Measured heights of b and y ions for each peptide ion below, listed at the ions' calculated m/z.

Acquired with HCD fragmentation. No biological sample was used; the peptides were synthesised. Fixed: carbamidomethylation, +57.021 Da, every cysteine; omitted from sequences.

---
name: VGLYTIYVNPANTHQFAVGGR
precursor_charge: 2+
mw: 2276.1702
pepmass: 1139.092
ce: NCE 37
mz_array: [157.10, 175.12, 270.18, 289.16, 388.23, 433.24, 459.27, 534.29, 606.34, 627.82, 647.38, 684.84, 734.39, 871.45, 972.50, 1086.54, 1157.58, 1254.63, 1368.68, 1467.75, 1630.81, 1743.89]
intensity_array: [2, 6, 20, 18, 13, 7, 14, 7, 15, 8, 2, 2, 14, 17, 14, 15, 8, 100, 66, 37, 31, 8]
ion: ["b2", "y1", "b3", "y3", "y4", "b4", "y5", "b5", "y6", "y12²⁺", "b6", "y13²⁺", "y7", "y8", "y9", "y10", "y11", "y12", "y13", "y14", "y15", "y16"]

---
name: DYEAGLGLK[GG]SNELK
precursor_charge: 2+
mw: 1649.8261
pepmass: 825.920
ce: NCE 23
mz_array: [147.11, 260.20, 279.10, 389.24, 408.14, 479.18, 501.78, 503.28, 536.20, 558.32, 586.84, 590.31, 622.35, 649.28, 686.88, 696.33, 706.30, 768.41, 819.39, 832.45, 945.54, 1002.56, 1061.53, 1115.64, 1148.56, 1172.66, 1243.70, 1262.60, 1372.74, 1391.64, 1504.73]
intensity_array: [10, 12, 22, 3, 34, 16, 2, 7, 28, 3, 10, 30, 36, 31, 33, 1, 13, 14, 16, 38, 16, 100, 13, 17, 3, 50, 25, 2, 5, 5, 5]
ion: ["y1", "y2", "b2", "y3", "b3", "b4", "y8²⁺", "y4", "b5", "y9²⁺", "y10²⁺", "y5", "y11²⁺", "b6", "y12²⁺", "b12²⁺", "b7", "y13²⁺", "b8", "y6", "y7", "y8", "b9", "y9", "b10", "y10", "y11", "b11", "y12", "b12", "b13"]

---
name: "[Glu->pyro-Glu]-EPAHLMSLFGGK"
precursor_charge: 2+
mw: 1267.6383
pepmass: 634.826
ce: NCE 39
mz_array: [147.11, 204.13, 261.16, 280.13, 374.68, 408.22, 417.19, 495.27, 521.31, 530.27, 530.78, 608.34, 661.31, 739.38, 748.34, 852.46, 861.43, 989.52, 1008.50, 1060.56, 1065.52]
intensity_array: [36, 41, 75, 1, 1, 46, 100, 12, 10, 63, 1, 19, 30, 26, 23, 17, 6, 2, 2, 2, 2]
ion: ["y1", "y2", "y3", "b3", "b7²⁺", "y4", "b4", "y9²⁺", "y5", "b5", "y10²⁺", "y6", "b6", "y7", "b7", "y8", "b8", "y9", "b9", "y10", "b10"]

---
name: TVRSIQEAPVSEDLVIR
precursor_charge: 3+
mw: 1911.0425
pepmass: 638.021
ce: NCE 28
mz_array: [175.12, 201.12, 288.20, 343.20, 387.27, 407.72, 443.24, 491.77, 500.36, 514.29, 541.30, 549.81, 557.34, 614.33, 615.38, 685.40, 744.43, 814.44, 831.46, 856.47, 885.48, 930.53, 1027.58, 1081.60, 1098.62, 1227.66]
intensity_array: [6, 6, 4, 5, 5, 26, 19, 11, 9, 72, 3, 5, 9, 2, 15, 16, 14, 41, 78, 3, 92, 20, 100, 5, 3, 1]
ion: ["y1", "b2", "y2", "b6²⁺", "y3", "b7²⁺", "b8²⁺", "b9²⁺", "y4", "y9²⁺", "b10²⁺", "y10²⁺", "b5", "y11²⁺", "y5", "b6", "y6", "b7", "y7", "y15²⁺", "b8", "y8", "y9", "b10", "y10", "y11"]

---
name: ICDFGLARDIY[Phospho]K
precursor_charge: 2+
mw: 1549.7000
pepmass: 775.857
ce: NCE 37
mz_array: [147.11, 274.12, 389.15, 390.14, 479.74, 503.23, 508.25, 524.75, 581.79, 593.24, 618.25, 639.30, 719.32, 774.35, 845.39, 933.46, 958.48, 1015.50, 1048.49, 1161.57, 1162.57, 1277.59, 1404.60, 1437.62]
intensity_array: [28, 37, 48, 100, 3, 18, 8, 3, 45, 7, 14, 11, 43, 17, 39, 5, 20, 74, 51, 8, 63, 53, 3, 12]
ion: ["y1", "b2", "b3", "y2", "y7²⁺", "y3", "y8²⁺", "b9²⁺", "y9²⁺", "b5", "y4", "y10²⁺", "y11²⁺", "y5", "y6", "b8", "y7", "y8", "b9", "b10", "y9", "y10", "b11", "y11"]

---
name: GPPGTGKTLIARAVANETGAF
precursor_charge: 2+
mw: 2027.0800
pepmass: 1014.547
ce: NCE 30
mz_array: [155.08, 166.09, 237.12, 252.13, 309.16, 395.19, 410.20, 467.22, 595.32, 638.28, 695.91, 696.37, 709.32, 752.93, 809.45, 809.95, 817.45, 860.47, 867.98, 896.49, 922.54, 932.01, 937.51, 986.04, 1035.52, 1106.56, 1149.67, 1219.64, 1319.78, 1332.73, 1390.82, 1433.77, 1504.86, 1561.87, 1618.89, 1719.94, 1776.96, 1874.01]
intensity_array: [52, 6, 4, 11, 12, 7, 20, 12, 23, 7, 10, 9, 9, 12, 15, 3, 48, 3, 41, 39, 20, 100, 28, 45, 10, 30, 8, 24, 20, 24, 12, 41, 7, 6, 18, 5, 9, 34]
ion: ["b2", "y1", "y2", "b3", "b4", "y4", "b5", "b6", "b7", "y6", "b15²⁺", "b8", "y7", "b16²⁺", "b9", "y16²⁺", "b17²⁺", "y17²⁺", "b18²⁺", "b19²⁺", "b10", "b20²⁺", "y19²⁺", "y20²⁺", "y10", "y11", "b12", "y12", "b14", "y13", "b15", "y14", "b16", "y15", "y16", "y17", "y18", "y19"]

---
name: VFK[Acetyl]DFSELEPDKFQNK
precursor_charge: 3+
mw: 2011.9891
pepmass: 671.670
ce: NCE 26
mz_array: [147.11, 247.14, 261.16, 417.25, 438.73, 532.28, 536.28, 559.80, 624.32, 664.38, 667.83, 679.34, 741.37, 798.88, 876.46, 883.93, 895.42, 957.47, 1005.50, 1008.50, 1118.58, 1247.63, 1334.66]
intensity_array: [2, 11, 3, 11, 15, 2, 2, 3, 2, 3, 9, 1, 16, 55, 27, 100, 4, 29, 5, 2, 3, 1, 1]
ion: ["y1", "b2", "y2", "b3", "y7²⁺", "b4", "y4", "y9²⁺", "y10²⁺", "y5", "y11²⁺", "b5", "y12²⁺", "y13²⁺", "y7", "y14²⁺", "b7", "y15²⁺", "y8", "b8", "y9", "y10", "y11"]